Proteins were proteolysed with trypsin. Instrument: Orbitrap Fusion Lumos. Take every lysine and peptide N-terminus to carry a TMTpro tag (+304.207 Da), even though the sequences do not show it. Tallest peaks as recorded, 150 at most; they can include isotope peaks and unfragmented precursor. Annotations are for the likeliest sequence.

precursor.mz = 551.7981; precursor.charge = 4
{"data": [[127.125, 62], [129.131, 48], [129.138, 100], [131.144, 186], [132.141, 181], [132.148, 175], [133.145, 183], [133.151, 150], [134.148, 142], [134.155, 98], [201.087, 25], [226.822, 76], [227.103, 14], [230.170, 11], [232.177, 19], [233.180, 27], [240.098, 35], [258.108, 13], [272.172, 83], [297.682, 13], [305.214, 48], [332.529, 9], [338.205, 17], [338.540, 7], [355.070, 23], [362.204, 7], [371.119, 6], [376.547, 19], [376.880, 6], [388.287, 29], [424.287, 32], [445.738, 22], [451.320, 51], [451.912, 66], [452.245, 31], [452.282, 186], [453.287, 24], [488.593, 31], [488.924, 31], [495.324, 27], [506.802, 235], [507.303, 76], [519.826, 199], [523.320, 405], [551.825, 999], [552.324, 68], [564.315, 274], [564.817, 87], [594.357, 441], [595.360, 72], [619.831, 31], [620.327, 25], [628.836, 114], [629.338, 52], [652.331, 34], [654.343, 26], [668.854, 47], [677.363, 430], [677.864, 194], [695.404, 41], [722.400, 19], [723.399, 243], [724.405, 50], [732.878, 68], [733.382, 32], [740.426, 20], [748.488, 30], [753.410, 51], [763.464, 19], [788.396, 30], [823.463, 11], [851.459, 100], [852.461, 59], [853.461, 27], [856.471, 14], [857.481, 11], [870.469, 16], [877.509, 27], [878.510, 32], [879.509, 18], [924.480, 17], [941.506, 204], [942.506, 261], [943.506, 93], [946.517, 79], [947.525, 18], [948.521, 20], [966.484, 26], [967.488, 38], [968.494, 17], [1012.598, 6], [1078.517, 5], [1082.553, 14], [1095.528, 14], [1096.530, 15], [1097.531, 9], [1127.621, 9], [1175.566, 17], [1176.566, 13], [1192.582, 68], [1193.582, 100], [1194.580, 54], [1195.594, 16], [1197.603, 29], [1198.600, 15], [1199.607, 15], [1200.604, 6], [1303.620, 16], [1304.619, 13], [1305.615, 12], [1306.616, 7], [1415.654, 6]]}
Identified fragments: 594.36 b3, 677.36 y9^2, 523.32 b2, 564.32 y7^2, 723.40 b4, 506.80 y6^2, 677.86 y9^2 isotope, 452.28 b1, 131.14 reporter ion, 133.15 reporter ion, 132.14 reporter ion, 132.15 reporter ion, 133.15 reporter ion, 134.15 reporter ion, 628.84 y8^2, 1193.58 b8 isotope, 851.46 b5, 129.14 reporter ion, 134.16 reporter ion, 564.82 y7^2 isotope, 272.17 y2, 507.30 y6^2 isotope, 595.36 b3 isotope, 732.88 y10-NH3^2, 1192.58 b8, 451.91 y9^3, 127.13 reporter ion, 852.46 b5 isotope, 1194.58 b8 2nd isotope, 629.34 y8^2 isotope, 724.41 b4 isotope, 129.13 reporter ion, 305.21 tag ion, 668.85 y9-NH3^2, 695.40 a4, 240.10 int. EQ-H2O, 424.29 a1, 733.38 y10-NH3^2 isotope, 619.83 y8-H2O^2, 452.25 y9^3 isotope, 495.32 a2, 853.46 b5 2nd isotope, 620.33 y8-H2O^2 isotope, 201.09 int. AE, 453.29 b1 isotope, 376.55 y7^3, 338.21 y6^3, 1195.59 b8 3rd isotope, 227.10 int. PE, 258.11 int. EQ, 823.46 a5, 1127.62 y7, 338.54 y6^3 isotope, 1012.60 y6, 376.88 y7^3 isotope
Interpretation: FAAEQPEN(deam)GKNHPR
Confidence: 0.99
Mods: deamidation on N8 | Intensity explained: 64%